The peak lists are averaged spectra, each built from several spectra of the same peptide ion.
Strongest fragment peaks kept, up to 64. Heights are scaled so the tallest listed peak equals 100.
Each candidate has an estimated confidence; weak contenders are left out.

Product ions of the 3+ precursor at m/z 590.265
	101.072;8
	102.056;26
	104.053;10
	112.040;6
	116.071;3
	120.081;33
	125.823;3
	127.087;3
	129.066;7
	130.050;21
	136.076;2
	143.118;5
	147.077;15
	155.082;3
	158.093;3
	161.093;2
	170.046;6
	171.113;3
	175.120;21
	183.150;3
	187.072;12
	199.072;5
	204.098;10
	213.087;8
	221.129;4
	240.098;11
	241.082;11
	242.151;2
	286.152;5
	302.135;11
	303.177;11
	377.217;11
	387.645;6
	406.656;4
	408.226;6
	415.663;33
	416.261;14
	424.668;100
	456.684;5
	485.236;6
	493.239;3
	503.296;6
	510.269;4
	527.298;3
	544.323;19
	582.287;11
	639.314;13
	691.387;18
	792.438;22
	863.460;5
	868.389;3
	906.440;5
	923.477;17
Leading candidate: [+42.0106]-SEQNN[+0.9840]TEMTFQIQR (confidence 0.50) / [+42.0106]-SEQN[+0.9840]NTEMTFQIQR (confidence 0.50)
From protein: Protein-export protein SecB (secB, P0AG86)
Protein positions: 2-15
Protein's organism: Escherichia coli
Explained peaks under the best match: 101.072 imm. Q, 102.056 a1, 104.053 imm. M, 120.081 imm. F, 130.050 b1, 158.093 y1-17, 175.120 y1, 241.082 b2-18, 242.151 internal-QI, 286.152 y2-17, 303.177 y2, 416.261 y3, 527.298 y4-17, 544.323 y4, 691.387 y5, 792.438 y6, 906.440 y7-17, 923.477 y7

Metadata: Material from Escherichia coli was analysed. The fragmentation method was HCD.